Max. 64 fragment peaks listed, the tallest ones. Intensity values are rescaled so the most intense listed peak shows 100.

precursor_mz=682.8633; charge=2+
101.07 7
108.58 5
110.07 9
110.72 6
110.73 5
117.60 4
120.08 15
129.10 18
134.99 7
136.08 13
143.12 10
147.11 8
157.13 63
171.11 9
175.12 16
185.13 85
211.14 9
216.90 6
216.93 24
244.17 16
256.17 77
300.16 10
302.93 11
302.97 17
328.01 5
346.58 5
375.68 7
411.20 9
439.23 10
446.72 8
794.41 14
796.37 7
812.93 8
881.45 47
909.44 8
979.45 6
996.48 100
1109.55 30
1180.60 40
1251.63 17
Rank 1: IAAIDSLNQYTR, 0.99
Modifications: none
Matched intensity: 70%
Protein's organism: Homo sapiens
Residues the ladder does not order: L7-Q9, Y10-T11
Fragment annotation:
* 996.48 = y(8)
* 185.13 = b(2)
* 256.17 = b(3)
* 157.13 = a(2)
* 881.45 = y(7)
* 1180.60 = y(10)
* 1109.55 = y(9)
* 1251.63 = y(11)
* 175.12 = y(1)
* 794.41 = y(6)
* 136.08 = imm(Y)
* 300.16 = internal AID
* 439.23 = y(3)
* 101.07 = imm(Q)
* 979.45 = y(8)-NH3

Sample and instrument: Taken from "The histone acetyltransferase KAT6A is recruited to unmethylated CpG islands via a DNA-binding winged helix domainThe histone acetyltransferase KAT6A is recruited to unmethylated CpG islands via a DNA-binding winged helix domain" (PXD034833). Sample origin: Homo sapiens. Experimental condition: strain: HEK293; material: cells; extract: FLAG immunoprecipitation. The sample was digested using trypsin. Tandem mass spectra were obtained on Q Exactive HF by means of HCD fragmentation.